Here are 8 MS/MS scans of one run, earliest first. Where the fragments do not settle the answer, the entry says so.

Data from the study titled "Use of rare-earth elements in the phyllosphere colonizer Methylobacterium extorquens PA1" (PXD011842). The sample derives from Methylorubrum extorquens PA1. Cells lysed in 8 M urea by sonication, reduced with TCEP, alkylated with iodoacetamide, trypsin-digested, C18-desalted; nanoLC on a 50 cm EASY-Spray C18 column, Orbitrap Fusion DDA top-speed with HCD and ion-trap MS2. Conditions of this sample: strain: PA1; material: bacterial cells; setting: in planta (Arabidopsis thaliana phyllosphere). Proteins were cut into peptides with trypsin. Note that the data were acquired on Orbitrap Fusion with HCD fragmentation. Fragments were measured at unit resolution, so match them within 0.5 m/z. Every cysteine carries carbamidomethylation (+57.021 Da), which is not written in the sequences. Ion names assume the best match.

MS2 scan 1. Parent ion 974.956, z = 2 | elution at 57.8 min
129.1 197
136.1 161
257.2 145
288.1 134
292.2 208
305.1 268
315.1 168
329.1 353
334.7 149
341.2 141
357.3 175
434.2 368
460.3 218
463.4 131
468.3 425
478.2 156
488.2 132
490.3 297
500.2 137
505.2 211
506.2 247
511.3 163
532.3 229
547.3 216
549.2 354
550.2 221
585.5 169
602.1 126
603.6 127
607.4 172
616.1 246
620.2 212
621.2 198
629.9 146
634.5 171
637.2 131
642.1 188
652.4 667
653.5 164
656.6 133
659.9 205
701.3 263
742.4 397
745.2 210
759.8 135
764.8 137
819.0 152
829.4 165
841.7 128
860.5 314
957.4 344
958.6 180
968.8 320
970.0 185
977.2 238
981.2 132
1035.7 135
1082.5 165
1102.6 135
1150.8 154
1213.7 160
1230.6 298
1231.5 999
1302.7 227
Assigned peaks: nothing assigned
Sequences that fit: no confident match

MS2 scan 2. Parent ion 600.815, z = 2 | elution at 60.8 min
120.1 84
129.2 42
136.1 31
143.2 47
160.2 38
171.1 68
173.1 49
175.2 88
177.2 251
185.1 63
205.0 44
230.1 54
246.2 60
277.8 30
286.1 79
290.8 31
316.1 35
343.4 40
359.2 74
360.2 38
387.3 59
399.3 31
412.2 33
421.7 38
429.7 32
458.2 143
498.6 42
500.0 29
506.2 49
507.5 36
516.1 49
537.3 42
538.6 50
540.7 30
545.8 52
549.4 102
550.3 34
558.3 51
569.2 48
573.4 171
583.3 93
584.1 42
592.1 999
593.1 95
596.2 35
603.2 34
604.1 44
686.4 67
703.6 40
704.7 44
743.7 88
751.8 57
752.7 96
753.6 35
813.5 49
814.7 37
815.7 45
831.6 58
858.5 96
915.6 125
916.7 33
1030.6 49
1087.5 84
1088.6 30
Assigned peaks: a2 at 143.2 | b2 at 171.1 | y1 at 175.2 | y2 at 246.2 | b3 at 286.1 | b4 at 343.4 | y3 at 359.2 | b5 or y4 at 458.2 | y5 at 573.4 | precursor-H2O(2+) at 592.1 | y6 at 686.4 | y7 at 743.7 | y8 at 858.5 | y9 at 915.6 | y9 M+1 at 916.7 | y10 at 1030.6 | y11 at 1087.5 | y11 M+1 at 1088.6
Sequences that fit:
  LGDGN(deam)GLDVIAR (confident, 98%)
Matched intensity: 49%

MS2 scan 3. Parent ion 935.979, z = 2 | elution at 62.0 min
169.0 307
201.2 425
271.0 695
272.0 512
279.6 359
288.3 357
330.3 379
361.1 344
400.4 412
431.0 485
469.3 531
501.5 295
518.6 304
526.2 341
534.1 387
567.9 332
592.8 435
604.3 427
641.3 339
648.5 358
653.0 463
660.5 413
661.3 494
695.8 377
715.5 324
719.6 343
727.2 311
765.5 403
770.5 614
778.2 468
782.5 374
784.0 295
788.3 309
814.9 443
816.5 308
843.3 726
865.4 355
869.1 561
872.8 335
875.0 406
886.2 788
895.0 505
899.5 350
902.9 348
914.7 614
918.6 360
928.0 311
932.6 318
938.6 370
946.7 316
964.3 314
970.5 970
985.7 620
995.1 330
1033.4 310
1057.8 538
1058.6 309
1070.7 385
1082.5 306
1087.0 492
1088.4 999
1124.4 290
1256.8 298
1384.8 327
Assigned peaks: b4 at 400.4 | b5-H2O at 469.3 | y16(2+) at 886.2 | y8 at 970.5 | y9 at 1057.8 | y9 M+1 at 1058.6 | y12 at 1384.8
Sequences that fit:
  (carb)-GGLESVDLSPQAEEIRK (unlikely, 35%)

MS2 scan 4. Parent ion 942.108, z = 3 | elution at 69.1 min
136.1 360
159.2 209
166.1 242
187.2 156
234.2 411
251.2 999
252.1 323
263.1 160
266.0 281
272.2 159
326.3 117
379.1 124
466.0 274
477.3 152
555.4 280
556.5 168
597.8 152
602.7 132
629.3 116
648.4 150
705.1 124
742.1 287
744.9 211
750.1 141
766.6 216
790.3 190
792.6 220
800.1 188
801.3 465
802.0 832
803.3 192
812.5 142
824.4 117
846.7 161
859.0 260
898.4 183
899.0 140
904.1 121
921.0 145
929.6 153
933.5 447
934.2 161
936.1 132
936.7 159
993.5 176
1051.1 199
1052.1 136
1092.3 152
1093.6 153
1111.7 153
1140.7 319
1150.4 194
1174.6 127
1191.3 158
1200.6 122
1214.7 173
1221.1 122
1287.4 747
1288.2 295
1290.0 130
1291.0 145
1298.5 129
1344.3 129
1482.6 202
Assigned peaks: Y immonium at 136.1 | W immonium at 159.2 | b2 at 251.2 | y4 at 466.0 | b4 at 477.3 | y9(2+) at 555.4 | y5 at 629.3 | b9 at 1140.7 | y22(2+) at 1287.4 | b22(2+) at 1290.0
Sequences that fit:
  IHPEQGEYWDSPSSTMVHLYGYVK via the M+1 peak (possible, 45%)

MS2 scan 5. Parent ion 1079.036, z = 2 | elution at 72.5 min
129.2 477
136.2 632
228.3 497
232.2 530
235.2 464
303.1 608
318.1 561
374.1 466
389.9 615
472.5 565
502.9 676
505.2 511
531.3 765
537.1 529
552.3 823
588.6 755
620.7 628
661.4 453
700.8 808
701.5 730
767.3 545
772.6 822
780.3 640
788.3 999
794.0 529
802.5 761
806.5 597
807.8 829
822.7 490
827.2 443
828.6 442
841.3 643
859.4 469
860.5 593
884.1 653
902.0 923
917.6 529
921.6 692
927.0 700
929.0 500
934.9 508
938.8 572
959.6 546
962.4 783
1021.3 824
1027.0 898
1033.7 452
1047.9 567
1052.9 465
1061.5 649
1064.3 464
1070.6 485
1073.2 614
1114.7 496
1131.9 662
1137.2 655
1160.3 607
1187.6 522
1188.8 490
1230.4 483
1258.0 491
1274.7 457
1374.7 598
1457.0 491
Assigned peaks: y2 at 232.2 | b2 at 235.2 | y3 at 303.1 | y4 at 374.1 | b5-H2O at 552.3 | y6 at 588.6 | y7 at 701.5 | y8 at 772.6 | y16(2+) at 794.0 | y9 at 859.4 | y12 at 1187.6 | y12 M+1 at 1188.8 | y13 at 1274.7
Sequences that fit:
  YAYTANVVSNDVSAIDVAAGR via the M+1 peak (confident, 98%)
Matched intensity: 20%

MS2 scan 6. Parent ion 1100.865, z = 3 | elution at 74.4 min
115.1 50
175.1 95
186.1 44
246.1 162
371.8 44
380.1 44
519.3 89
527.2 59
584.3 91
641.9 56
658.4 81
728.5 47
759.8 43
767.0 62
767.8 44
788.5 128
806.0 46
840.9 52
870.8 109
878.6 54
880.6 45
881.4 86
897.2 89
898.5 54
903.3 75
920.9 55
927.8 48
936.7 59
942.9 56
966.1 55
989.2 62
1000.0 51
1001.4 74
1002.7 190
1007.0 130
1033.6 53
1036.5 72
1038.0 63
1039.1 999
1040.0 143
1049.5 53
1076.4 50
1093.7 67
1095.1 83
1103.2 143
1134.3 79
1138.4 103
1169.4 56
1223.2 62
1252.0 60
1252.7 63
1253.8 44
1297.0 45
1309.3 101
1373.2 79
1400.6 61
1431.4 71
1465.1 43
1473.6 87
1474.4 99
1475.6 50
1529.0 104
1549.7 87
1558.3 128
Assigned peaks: y1 at 175.1 | b2 at 186.1 | y2 at 246.1 | y5 at 519.3 | b12(2+) at 584.3 | y17(2+) at 881.4 | y29(3+) at 1007.0 | y10 at 1036.5 | y30(3+) at 1039.1 | precursor-H2O(3+) at 1095.1 | y21(2+) at 1103.2 | y22(2+) at 1138.4 | y24(2+) at 1252.7 | y25(2+) at 1309.3 | y26(2+) at 1373.2 | y28(2+) at 1474.4 | y30-NH3(2+) or y30-H2O(2+) at 1549.7 | y30(2+) at 1558.3
Sequences that fit:
  GKPASDQLDLAAEMLALPGN(deam)RDTTAEDGTDAR (possible, 45%)
  GKPASDQLDLAAEMLALPGNRDTTAEDGTDAR via the M+1 peak (unlikely, 30%)

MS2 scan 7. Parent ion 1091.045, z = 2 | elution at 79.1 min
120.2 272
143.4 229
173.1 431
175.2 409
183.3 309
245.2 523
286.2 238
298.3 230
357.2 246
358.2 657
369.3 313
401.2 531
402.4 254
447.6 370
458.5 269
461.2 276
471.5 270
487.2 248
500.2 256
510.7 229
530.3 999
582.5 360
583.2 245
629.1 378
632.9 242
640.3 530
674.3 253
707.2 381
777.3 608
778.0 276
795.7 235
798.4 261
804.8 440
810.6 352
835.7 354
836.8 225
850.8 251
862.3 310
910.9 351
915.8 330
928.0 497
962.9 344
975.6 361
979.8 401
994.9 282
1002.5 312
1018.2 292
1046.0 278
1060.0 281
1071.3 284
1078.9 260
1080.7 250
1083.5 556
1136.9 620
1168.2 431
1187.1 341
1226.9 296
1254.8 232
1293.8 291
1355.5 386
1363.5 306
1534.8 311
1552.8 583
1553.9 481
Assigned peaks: F immonium at 120.2 | b1 at 173.1 | b2 at 286.2 | y4-NH3 at 357.2 | b3 at 401.2 | b4 at 530.3 | y6 at 582.5 | b5 at 629.1 | y16(2+) at 777.3 | y8-H2O at 798.4 | b20(2+) at 1018.2 | y16 at 1552.8 | y16 M+1 at 1553.9
Sequences that fit:
  (carb)-ELDEVPDSGAPVIFSAHGVAK (possible, 40%)

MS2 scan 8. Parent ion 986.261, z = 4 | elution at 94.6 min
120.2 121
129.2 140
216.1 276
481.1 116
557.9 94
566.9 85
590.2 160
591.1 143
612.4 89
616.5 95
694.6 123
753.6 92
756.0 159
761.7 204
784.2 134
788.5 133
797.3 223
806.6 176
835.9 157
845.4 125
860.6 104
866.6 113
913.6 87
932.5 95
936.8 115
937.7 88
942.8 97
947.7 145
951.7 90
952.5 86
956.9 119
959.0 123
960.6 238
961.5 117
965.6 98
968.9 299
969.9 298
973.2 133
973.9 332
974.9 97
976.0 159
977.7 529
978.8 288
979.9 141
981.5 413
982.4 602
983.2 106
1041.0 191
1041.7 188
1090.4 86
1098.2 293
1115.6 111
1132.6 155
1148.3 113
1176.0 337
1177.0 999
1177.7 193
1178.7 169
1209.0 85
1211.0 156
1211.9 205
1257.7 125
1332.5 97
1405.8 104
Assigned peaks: nothing assigned
Sequences that fit: no peptide assigned